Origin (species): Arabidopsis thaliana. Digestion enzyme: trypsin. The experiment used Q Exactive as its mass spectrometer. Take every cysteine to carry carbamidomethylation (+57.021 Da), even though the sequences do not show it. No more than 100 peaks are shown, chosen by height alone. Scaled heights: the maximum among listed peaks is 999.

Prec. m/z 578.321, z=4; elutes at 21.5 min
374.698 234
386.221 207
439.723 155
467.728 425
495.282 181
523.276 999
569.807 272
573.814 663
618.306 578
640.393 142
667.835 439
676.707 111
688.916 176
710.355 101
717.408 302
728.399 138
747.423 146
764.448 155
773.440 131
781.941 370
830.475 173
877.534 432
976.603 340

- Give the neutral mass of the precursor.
  2309.255 Da, calculated as (m/z − 1.00728) × 4.

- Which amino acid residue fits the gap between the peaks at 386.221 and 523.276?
  The distance between the peaks is 137.055, which fits the residue mass of histidine (H), 137.059.

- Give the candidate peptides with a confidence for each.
  AGTRHPQEGPFGVVINRPLHK
Conf.: 0.99
Alternatives: n/a

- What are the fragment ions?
  374.698 → b7(2+)
386.221 → b4
467.728 → b9(2+)
495.282 → a5
523.276 → b5
573.814 → prec-H2O(4+)
618.306 → b12(2+)
640.393 → y11(2+)
667.835 → b13(2+)
688.916 → y12(2+)
717.408 → y13(2+)
747.423 → y6-NH3
764.448 → y6
773.440 → y14-NH3(2+)
781.941 → y14(2+)
877.534 → y7
976.603 → y8